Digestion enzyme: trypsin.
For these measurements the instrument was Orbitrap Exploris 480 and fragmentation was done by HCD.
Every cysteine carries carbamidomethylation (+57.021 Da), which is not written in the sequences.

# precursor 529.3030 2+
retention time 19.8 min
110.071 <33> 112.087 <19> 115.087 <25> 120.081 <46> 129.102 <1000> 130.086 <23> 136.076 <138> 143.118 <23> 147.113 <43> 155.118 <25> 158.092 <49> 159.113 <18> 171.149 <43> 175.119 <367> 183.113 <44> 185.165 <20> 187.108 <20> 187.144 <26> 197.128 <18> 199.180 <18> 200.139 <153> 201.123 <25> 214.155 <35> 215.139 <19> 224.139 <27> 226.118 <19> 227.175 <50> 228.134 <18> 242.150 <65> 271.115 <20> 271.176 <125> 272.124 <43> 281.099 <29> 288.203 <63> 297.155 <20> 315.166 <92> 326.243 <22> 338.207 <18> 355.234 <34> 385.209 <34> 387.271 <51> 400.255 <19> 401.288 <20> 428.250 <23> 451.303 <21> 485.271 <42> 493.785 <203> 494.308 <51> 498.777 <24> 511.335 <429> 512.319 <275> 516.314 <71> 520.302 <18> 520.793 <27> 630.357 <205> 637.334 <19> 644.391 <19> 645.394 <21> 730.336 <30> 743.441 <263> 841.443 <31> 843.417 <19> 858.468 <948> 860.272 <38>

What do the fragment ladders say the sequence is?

The precursor m/z of 529.3030 at charge 2+ translates to a neutral mass of 1056.591 Da.

Start at 19.018 (water plus a proton) and follow the y series from the C-terminus:
y1 175.119: +156.101 = R
y2 288.203: +113.084 = L/I
y3 387.271: +99.068 = V
y4 516.314: +129.043 = E
y5 630.357: +114.043 = N
y6 743.441: +113.084 = L/I
y7 858.468: +115.027 = D
Delta (MH+ - last y): 199.13 = maybe A + K; order not shown

b fragments, read from the N-terminus, starting with one proton (1.007):
b2 200.139: +199.132 = maybe A + K; order not shown
b3 315.166: +115.027 = D
b4 428.250: +113.084 = L/I

These singly charged ions give only part of the sequence: [gap 199.132]DLNEVLR. Each L may be isoleucine.

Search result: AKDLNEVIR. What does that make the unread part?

Gap 199.132 -> AK (199.132)
Peptide mass: 1056.593 Da (calculated).

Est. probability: 99%
Assigned peaks: 112.087 = imm R-NH3, 158.092 = y1-NH3, 175.119 = y1, 183.113 = b2-NH3, 200.139 = b2, 228.134 = int. LN, 271.176 = y2-NH3, 288.203 = y2, 297.155 = b3-H2O, 315.166 = b3, 387.271 = y3, 400.255 = a4, 428.250 = b4, 485.271 = y8-NH3 2+, 493.785 = y8 2+, 516.314 = y4, 520.302 = p-H2O 2+, 520.793 = p-NH3 2+, 630.357 = y5, 743.441 = y6, 841.443 = y7-NH3, 858.468 = y7